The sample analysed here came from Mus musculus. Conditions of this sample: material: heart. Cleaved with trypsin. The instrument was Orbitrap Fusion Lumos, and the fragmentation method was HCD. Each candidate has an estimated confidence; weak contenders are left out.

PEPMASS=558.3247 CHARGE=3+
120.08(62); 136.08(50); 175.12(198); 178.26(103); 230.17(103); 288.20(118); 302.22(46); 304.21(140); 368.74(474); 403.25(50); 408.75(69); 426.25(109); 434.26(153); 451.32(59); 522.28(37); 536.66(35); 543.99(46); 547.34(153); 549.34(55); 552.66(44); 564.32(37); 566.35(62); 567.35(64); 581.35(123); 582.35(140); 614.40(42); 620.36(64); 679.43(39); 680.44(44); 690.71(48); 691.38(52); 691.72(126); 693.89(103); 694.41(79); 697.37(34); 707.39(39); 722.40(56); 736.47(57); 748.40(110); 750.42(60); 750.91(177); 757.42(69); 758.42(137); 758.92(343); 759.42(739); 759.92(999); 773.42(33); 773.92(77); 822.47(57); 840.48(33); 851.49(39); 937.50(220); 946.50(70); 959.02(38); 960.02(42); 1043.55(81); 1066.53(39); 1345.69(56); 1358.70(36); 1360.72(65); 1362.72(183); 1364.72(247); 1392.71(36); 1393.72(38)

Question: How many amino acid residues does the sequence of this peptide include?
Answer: It contains 8 residues.

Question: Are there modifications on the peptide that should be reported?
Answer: Yes, report a TMTpro tag on the N-terminus, deamidation on N5 and a TMTpro tag on K7.

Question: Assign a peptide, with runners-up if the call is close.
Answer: (+304.21)-EIFQN(+0.98)EK(+304.21)R (99%)

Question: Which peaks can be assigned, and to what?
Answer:
immonium F: 120.08
y1: 175.12
y2^2+: 304.21
y3^2+: 368.74
y4^2+: 426.25
b1: 434.26
b2: 547.34
y7^2+: 620.36
b3: 694.41
y3: 736.47
b4: 822.47
y4: 851.49
b5: 937.50
b6: 1066.53

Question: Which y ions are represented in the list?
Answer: y1, y2, y3, y4 and y7.

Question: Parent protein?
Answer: NAD(P) transhydrogenase, mitochondrial (Nnt, Q61941), residues 64 to 71; it is shared, with other genes numbering 1.

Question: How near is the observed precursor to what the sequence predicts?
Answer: Theoretical m/z = 558.3220, thus error = +4.9 ppm.

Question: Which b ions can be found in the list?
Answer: b1, b2, b3, b4, b5 and b6.